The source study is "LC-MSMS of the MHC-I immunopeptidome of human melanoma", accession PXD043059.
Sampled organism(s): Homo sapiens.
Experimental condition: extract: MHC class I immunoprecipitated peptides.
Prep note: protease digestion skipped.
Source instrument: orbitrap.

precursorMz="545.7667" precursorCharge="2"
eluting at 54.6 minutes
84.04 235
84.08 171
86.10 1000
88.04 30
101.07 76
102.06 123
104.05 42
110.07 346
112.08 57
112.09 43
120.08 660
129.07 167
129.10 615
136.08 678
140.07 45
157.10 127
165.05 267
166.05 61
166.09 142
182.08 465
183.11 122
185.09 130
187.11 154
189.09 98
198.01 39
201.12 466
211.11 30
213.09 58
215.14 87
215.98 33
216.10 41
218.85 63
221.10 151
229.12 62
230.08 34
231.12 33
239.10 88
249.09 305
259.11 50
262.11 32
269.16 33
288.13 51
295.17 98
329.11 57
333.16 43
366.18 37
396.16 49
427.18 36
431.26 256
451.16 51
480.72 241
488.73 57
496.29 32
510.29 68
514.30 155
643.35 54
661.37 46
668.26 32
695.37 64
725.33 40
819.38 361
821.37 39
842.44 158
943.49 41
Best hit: M[Oxidation]TFGQSKLY (firm, 99%)
Calculated mass: 1089.5165 Da; Precursor mass error: +2.2 ppm; Protein match: Sortilin (SORT1, Q99523); Taxon: Homo sapiens; Observed mass: 1089.519 Da
Annotated peaks: 84.04 -> Imm-Q-NH3, 84.08 -> Imm-K-NH3, 86.10 -> Imm-L/I, 101.07 -> Imm-Q, 104.05 -> Imm-M, 120.08 -> Imm-F, 136.08 -> Imm-Y, 182.08 -> y1, 185.09 -> b2-CH4SO, 216.10 -> internal-QS, 221.10 -> a2, 249.09 -> b2, 295.17 -> y2, 333.16 -> internal-FGQ, 396.16 -> b3, 510.29 -> y4, 668.26 -> b6, 695.37 -> y6, 842.44 -> y7, 943.49 -> y8